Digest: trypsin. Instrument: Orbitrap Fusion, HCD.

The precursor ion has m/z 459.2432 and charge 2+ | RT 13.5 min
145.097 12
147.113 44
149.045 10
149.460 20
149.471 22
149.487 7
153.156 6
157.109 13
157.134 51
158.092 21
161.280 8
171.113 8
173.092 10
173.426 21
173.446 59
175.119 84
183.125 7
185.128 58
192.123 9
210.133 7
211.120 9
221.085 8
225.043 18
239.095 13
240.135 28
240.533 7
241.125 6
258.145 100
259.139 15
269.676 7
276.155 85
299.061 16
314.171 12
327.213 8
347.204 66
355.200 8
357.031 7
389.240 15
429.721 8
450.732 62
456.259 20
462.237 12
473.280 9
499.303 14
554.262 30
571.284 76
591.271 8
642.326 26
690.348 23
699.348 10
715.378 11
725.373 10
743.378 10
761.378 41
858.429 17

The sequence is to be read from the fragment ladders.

A neutral mass of 916.472 Da follows from the precursor at m/z 459.2432 with charge 2+.

For the y series, read from the C-terminus and start from water plus a proton (19.018):
y1 175.119: +156.101 = R
y3 347.204: +172.085 = a gap, perhaps A + T
y4 462.237: +115.033 = D
y5 591.271: +129.034 = E
y6 690.348: +99.077 = V
y7 761.378: +71.030 = A
Remaining mass between the last y ion and MH+: 156.10 = R

The b series is read from the N-terminus and starts from a proton (1.007):
b(n) 327.213: +326.206 = an unassigned stretch
b(n) 456.259: +129.046 = E
b(n) 571.284: +115.025 = D
b(n) 642.326: +71.042 = A
b(n) 743.378: +101.052 = T
Taking water and the last b ion from MH+ leaves 156.09 = R

Assigned peptide RAVEDATR, theoretical mass 916.473 Da.

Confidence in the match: 0.99
Annotated peaks: internal-AT-CO = 145.097, y1-H2O = 157.109, y1-NH3 = 158.092, internal-AV = 171.113, internal-AT = 173.092, y1 = 175.119, b2-H2O = 210.133, b2-NH3 = 211.120, y2-NH3 = 259.139, b3 = 327.213, y3 = 347.204, prec-NH3²⁺ = 450.732, b4 = 456.259, y4 = 462.237, b5-NH3 = 554.262, b5 = 571.284, y5 = 591.271, b6 = 642.326, y6 = 690.348, a7 = 715.378, b7 = 743.378, y7 = 761.378